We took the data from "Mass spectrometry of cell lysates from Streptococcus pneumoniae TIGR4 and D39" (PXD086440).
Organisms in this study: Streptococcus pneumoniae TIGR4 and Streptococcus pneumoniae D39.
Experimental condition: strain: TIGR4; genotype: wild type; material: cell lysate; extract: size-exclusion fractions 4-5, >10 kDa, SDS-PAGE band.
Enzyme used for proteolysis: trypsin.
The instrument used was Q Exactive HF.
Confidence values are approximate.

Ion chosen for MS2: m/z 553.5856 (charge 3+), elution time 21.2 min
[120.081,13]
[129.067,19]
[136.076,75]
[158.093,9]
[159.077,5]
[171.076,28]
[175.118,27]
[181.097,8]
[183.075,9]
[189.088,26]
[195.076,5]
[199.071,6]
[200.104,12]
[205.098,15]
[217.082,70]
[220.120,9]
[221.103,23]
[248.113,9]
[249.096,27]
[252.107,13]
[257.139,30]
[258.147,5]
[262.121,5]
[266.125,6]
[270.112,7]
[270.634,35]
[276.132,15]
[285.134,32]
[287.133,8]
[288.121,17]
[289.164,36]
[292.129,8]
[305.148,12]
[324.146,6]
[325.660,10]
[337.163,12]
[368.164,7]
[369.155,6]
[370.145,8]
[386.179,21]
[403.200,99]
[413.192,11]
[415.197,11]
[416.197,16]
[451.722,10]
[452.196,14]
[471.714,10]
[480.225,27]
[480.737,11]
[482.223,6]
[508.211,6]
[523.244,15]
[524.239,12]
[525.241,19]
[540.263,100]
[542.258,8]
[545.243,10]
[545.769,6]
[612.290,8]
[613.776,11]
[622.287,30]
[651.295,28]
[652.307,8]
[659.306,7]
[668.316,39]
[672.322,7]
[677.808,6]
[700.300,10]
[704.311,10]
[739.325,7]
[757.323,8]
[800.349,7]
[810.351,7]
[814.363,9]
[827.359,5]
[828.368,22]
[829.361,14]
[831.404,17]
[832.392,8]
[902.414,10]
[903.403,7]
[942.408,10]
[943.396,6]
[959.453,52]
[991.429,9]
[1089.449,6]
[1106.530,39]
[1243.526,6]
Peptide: TDAQHFGAYQHNGGR
Est. probability: 0.99
Chemical formula: C70H99N25O23
Precursor mass error: +0.2 ppm
Intensity explained: 74%
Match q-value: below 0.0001
From protein: Elongation factor Ts (tsf, Q04HW4)
Organism: Streptococcus pneumoniae
Fragment matches: 175.12 -> y1 +R, 289.16 -> y3 +GG, 403.20 -> y4 +N, 540.26 -> y5 +H, 270.63 -> y5^2, 668.32 -> y6 +Q, 416.20 -> y7^2 +Y, 902.41 -> y8 +A, 451.72 -> y8^2, 959.45 -> y9 +G, 480.23 -> y9^2, 1106.53 -> y10 +F, 622.29 -> y11^2 +H, 217.08 -> b2 +TD, 288.12 -> b3 +A, 700.30 -> b6 +QHF, 757.32 -> b7 +G, 828.37 -> b8 +A, 991.43 -> b9 +Y, 158.09 -> y1-17, 386.18 -> y4-17, 523.24 -> y5-17, 262.12 -> y5-17^2, 651.30 -> y6-17, 814.36 -> y7-17, 942.41 -> y9-17, 471.71 -> y9-17^2, 545.24 -> y10-17^2, 613.78 -> y11-17^2, 677.81 -> y12-17^2, 199.07 -> b2-18, 270.11 -> b3-18, 739.33 -> b7-18, 810.35 -> b8-18, 189.09 -> a2, 129.07 -> int. GA, 200.10 -> int. AQ, 205.10 -> int. FG, 252.11 -> int. HN, 257.14 -> int. HF-28, 266.13 -> int. QH, 276.13 -> int. FGA, 285.13 -> int. HF, 292.13 -> int. YQ, 337.16 -> int. AQH, 413.19 -> int. QHF, 120.08 -> immonium F, 136.08 -> immonium Y